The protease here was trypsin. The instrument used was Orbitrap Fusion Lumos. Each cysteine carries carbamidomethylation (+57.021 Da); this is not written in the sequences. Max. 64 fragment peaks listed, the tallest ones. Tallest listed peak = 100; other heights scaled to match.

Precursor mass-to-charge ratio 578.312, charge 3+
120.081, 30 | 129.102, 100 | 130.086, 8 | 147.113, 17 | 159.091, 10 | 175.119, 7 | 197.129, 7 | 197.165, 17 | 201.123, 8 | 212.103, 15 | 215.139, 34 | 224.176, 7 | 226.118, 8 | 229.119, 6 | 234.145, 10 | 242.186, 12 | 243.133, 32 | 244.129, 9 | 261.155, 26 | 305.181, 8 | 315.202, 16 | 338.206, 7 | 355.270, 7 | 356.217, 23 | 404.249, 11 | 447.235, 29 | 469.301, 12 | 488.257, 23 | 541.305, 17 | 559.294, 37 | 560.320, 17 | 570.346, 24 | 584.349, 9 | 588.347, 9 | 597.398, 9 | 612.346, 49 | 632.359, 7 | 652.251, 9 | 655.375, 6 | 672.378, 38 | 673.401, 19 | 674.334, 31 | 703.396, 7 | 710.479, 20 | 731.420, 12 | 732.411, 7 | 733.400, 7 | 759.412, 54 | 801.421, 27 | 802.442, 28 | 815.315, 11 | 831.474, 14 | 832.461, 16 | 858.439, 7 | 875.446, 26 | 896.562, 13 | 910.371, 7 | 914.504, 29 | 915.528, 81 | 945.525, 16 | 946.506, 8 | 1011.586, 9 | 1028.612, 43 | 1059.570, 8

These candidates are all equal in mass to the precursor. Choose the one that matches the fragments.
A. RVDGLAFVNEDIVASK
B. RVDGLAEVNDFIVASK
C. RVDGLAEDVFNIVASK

A - RVDGLAFVNEDIVASK. Count the b and y ions that match: 9 for A, 7 for B and 6 for C.

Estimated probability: 99%
Identified fragments: {"y1-H2O": 129.10, "b7": 759.41, "b6": 612.35, "b2-NH3 2+": 120.08, "y8": 875.45, "y1": 147.11, "b5": 541.31, "a7": 731.42, "y4": 404.25, "y2": 234.15, "a6": 584.35, "y3": 305.18, "y1-NH3": 130.09, "y6": 632.36}
Likely also present: KLLELLWNK, 2+, precursor 578.86. Ions: b2 242.19, y2 261.16, b3 355.27, y3 447.24, y4 560.32, b5 597.40, y5 673.40, b6 710.48, y6 802.44, b7 896.56, y7 915.53, y8 1028.61